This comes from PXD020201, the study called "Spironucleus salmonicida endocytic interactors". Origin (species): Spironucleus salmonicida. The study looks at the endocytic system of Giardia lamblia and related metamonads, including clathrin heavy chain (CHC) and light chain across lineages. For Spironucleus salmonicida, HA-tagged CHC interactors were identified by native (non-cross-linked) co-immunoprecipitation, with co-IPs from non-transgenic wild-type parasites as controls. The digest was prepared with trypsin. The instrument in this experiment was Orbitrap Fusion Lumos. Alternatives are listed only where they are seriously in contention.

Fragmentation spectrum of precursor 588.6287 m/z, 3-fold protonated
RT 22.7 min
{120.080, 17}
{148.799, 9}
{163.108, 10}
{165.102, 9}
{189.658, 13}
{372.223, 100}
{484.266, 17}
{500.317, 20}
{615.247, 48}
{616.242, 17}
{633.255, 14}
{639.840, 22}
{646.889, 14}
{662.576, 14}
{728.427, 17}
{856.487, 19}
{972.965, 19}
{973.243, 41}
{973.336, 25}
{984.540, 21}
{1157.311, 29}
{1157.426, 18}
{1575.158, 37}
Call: QNENFFQQDIKPQK (99%)
PTMs: none
Explained intensity: 57%
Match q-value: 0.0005
Protein match: Uncharacterized protein (SS50377_14804, V6LWQ7)
Location: 147-160
Observed mass: 1762.864 Da
Fragment assignments:
{120.080, 17} immonium F
{148.799, 9} ?
{163.108, 10} ?
{165.102, 9} ?
{189.658, 13} ?
{372.223, 100} y(3)
{484.266, 17} y(8)-NH3++
{500.317, 20} y(4)
{615.247, 48} b(5)-H2O
{616.242, 17} b(5)-NH3
{633.255, 14} b(5)
{639.840, 22} y(10)++
{646.889, 14} ?
{662.576, 14} ?
{728.427, 17} y(6)
{856.487, 19} y(7)
{972.965, 19} ?
{973.243, 41} ?
{973.336, 25} ?
{984.540, 21} y(8)
{1157.311, 29} ?
{1157.426, 18} ?
{1575.158, 37} ?